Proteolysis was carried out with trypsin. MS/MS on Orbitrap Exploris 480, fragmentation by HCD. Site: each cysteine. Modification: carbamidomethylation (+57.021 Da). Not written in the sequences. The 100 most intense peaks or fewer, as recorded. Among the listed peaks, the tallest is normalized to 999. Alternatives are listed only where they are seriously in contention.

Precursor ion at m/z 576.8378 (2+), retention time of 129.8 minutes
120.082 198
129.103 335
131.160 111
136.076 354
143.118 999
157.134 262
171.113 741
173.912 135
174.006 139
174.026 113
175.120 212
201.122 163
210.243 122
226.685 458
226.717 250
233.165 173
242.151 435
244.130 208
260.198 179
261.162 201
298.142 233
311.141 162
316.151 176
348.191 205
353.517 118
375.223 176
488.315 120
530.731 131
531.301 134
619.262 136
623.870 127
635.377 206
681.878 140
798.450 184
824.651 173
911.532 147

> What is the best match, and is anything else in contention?
AVALYFIDKL - almost certain, 99%

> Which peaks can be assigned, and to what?
120.082 imm(F); 136.076 imm(Y); 143.118 a2+; 171.113 b2+; 233.165 int. FI-CO; 242.151 b3+; 244.130 int. DK; 260.198 y2+; 261.162 int. FI; 311.141 int. YF; 348.191 int. ALY; 375.223 y3+; 488.315 y4+; 635.377 y5+; 798.450 y6+; 911.532 y7+

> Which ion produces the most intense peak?
The identity of the m/z 143.118 peak is a2+: the first 2 residues (AV), charge 1+, minus CO.

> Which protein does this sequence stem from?
DNA topoisomerase I, mitochondrial (TOP1MT, Q969P6), residues 312 to 321; it is shared, with other genes numbering 1.

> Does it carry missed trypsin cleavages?
1, after K9.

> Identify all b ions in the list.
b2 and b3.